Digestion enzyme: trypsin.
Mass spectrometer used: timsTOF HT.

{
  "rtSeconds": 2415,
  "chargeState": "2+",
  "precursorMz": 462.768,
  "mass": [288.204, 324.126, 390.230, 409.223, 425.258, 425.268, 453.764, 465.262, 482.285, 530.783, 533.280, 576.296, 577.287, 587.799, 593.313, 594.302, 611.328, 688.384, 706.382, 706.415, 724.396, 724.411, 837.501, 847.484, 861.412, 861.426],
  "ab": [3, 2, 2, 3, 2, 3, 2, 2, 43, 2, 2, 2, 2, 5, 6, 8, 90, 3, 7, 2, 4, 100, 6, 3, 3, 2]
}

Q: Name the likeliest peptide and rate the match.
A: SLIEGHLR (prob. 0.99)

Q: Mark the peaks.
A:
288.204,y2+
453.764,prec-H2O++
465.262,y4-NH3+
482.285,y4+
593.313,y5-H2O+
594.302,y5-NH3+
611.328,y5+
724.411,y6+
837.501,y7+

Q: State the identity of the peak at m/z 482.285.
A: That's y4+ at m/z 482.285, in other words the last 4 residues (GHLR), charge 1+.

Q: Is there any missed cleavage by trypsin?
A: None.

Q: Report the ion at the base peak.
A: m/z 724.411 is due to y6+, that is, the last 6 residues (IEGHLR), charge 1+.

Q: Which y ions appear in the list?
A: y2, y4, y5, y6 and y7.